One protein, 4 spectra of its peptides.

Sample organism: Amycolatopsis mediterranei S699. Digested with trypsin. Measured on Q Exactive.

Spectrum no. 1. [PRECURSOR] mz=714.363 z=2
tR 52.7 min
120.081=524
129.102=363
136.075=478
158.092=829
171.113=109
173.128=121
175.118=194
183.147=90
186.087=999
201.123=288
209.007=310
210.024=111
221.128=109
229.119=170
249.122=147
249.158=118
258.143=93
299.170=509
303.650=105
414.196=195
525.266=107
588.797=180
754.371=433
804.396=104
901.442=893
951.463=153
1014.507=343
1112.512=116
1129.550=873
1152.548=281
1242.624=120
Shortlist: {"NAIDIFTQQYSK": "confident"}
Labelled peaks: y4 at 525.266, y6 at 754.371, y7 at 901.442, y8 at 1014.507, y9 at 1129.550, y10 at 1242.624, b2 at 186.087, b3 at 299.170, b4 at 414.196, y1-H2O at 129.102, y9-NH3 at 1112.512, a2 at 158.092, internal ID-CO at 201.123, internal FT-CO at 221.128, internal ID at 229.119, internal FT at 249.122, F immonium at 120.081, Y immonium at 136.075

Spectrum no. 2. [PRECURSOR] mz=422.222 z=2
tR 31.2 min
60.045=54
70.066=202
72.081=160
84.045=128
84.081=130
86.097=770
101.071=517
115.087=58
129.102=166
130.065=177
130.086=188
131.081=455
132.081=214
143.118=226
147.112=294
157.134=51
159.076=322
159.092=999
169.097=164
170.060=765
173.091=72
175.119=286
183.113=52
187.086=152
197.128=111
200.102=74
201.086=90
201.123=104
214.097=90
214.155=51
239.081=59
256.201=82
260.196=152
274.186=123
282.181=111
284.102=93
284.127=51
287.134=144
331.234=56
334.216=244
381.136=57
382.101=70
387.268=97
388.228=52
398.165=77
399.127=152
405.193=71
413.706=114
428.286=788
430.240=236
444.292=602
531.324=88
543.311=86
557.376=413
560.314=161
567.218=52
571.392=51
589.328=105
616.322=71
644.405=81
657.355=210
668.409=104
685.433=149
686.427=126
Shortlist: {"WNDPAIK": "confident"}
Labelled peaks: y1 at 147.112, y2 at 260.196, y3 at 331.234, y4 at 428.286, y5 at 543.311, y6 at 657.355, y1-H2O at 129.102, y1-NH3 at 130.086, b2-NH3 at 284.102, b3-NH3 at 399.127, b5-NH3 at 567.218, precursor-NH3^2 at 413.706, internal PAI at 282.181, internal NDPA at 398.165, P immonium at 70.066, K-NH3 immonium at 84.081, L/I immonium at 86.097, W immonium at 159.092
Looks chimeric with: SAQIGLVR, charge 2, m/z 422.26; its peaks: b2 at 159.076, y1 at 175.119, y2 at 274.186, b3 at 287.134, y3 at 387.268, y4 at 444.292, y5 at 557.376, y6 at 685.433

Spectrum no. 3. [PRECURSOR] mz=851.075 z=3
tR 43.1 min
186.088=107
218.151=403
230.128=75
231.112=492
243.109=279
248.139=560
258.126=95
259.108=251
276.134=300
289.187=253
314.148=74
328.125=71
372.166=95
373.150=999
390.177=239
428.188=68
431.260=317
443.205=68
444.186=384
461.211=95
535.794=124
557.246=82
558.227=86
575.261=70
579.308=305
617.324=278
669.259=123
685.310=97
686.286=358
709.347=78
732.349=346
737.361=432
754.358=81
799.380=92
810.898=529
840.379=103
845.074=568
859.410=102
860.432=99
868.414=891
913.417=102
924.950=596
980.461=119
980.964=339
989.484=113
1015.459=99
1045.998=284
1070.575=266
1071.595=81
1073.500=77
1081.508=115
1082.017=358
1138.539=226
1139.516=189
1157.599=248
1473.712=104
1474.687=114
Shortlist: {"QFNANQIDFGGSDSPIKDADAAAAK": "confident"}
Labelled peaks: y2 at 218.151, y3 at 289.187, y5 at 431.260, y7 at 617.324, y8 at 732.349, y9 at 860.432, y11 at 1070.575, y11^2 at 535.794, y12 at 1157.599, y12^2 at 579.308, y16 at 1473.712, y16^2 at 737.361, y17^2 at 810.898, y18^2 at 868.414, y19^2 at 924.950, y21^2 at 1045.998, y22^2 at 1081.508, y23^2 at 1138.539, b2 at 276.134, b3 at 390.177, b4 at 461.211, b5 at 575.261, y18-H2O^2 at 859.410, y20-NH3^2 at 980.461, b2-H2O at 258.126, b2-NH3 at 259.108, b3-H2O at 372.166, b3-NH3 at 373.150, b4-H2O at 443.205, b4-NH3 at 444.186, b5-H2O at 557.246, b5-NH3 at 558.227, b6-H2O at 685.310, b6-NH3 at 686.286, b7-NH3 at 799.380, b8-H2O at 913.417, a2 at 248.139, precursor-H2O^3 at 845.074, internal NA at 186.088, internal NQ at 243.109, internal ANQ at 314.148, internal NANQ at 428.188

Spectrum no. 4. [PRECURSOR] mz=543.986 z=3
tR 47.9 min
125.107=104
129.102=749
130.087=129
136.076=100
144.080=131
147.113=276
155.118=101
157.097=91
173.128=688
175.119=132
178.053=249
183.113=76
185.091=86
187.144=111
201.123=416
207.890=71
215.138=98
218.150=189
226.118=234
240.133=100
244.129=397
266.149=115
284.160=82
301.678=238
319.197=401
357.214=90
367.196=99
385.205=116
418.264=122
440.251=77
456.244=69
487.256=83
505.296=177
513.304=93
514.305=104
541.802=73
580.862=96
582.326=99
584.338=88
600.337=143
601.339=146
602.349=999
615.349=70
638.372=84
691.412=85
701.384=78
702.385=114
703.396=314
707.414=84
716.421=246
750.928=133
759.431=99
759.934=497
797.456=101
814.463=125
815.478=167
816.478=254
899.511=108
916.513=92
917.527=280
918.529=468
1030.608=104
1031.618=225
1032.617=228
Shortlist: {"LSGVDKLTLTPSVTAK": "confident"}
Labelled peaks: y1 at 147.113, y2 at 218.150, y3 at 319.197, y4 at 418.264, y5 at 505.296, y6 at 602.349, y6^2 at 301.678, y7 at 703.396, y8 at 816.478, y9 at 917.527, y10 at 1030.608, b2 at 201.123, b4 at 357.214, b6 at 600.337, b8 at 814.463, y1-H2O at 129.102, y1-NH3 at 130.087, y6-H2O at 584.338, y9-H2O at 899.511, b2-H2O at 183.113, b3-H2O at 240.133, b6-H2O at 582.326, a2 at 173.128, precursor^2 at 815.478, internal GV at 157.097, internal PS at 185.091, internal LT-CO at 187.144, internal LT at 215.138, internal DK at 244.129, internal PSV-H2O at 266.149, internal PSV at 284.160, internal TPSV at 385.205, internal PSVTA at 456.244

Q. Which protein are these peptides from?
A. Phosphate-binding protein (RAM_46195, A0A9R0P7J7).

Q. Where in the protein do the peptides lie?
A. NAIDIFTQQYSK (67-78), QFNANQIDFGGSDSPIKDADAAAAK (98-122), LSGVDKLTLTPSVTAK (145-160), WNDPAIK (169-175).

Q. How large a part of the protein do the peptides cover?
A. 60 of the 376 residues, or 16%.